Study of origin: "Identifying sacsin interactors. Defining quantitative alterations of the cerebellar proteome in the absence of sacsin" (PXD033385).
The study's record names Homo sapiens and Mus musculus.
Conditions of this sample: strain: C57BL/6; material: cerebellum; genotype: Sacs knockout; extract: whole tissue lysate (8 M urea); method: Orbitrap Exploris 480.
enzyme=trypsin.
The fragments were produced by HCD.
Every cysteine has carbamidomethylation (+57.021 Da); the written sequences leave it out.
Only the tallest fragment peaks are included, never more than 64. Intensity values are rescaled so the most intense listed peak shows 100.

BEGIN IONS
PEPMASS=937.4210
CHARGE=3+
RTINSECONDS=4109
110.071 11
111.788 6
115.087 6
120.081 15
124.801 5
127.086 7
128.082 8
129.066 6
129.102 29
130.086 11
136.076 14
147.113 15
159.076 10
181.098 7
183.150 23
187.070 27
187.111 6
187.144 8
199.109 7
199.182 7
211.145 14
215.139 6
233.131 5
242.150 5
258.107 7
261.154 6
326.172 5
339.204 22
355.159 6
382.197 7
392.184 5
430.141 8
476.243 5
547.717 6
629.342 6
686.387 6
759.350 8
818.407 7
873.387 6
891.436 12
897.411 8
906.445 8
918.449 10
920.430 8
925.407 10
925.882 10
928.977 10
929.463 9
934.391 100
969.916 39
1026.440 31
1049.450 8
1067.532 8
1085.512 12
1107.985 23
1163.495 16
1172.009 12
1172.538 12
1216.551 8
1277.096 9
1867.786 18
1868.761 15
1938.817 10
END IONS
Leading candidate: DAAPLQYLAPYSGCSMGEYFRDNGK (strong)
Modifications: only the fixed ones
Matched intensity: 64%
Cleavages seen: 11 of 24
Precursor neutral mass: 2809.241 Da
Assignments: 120.081 F immonium, 129.102 y1-H2O, 130.086 y1-NH3, 136.076 Y immonium, 147.113 y1, 159.076 a2, 183.150 int. PL-CO, 187.070 b2, 187.111 y2-NH3, 211.145 int. PL, 242.150 int. LQ, 258.107 b3, 339.204 int. PLQ, 355.159 b4, 686.387 int. PLQYLA, 925.882 y16-NH3++, 934.391 y16++, 969.916 y17++, 1026.440 y18++, 1085.512 y9, 1107.985 y19++, 1163.495 y20-NH3++, 1172.009 y20++, 1216.551 y10, 1277.096 y22++, 1867.786 y16, 1938.817 y17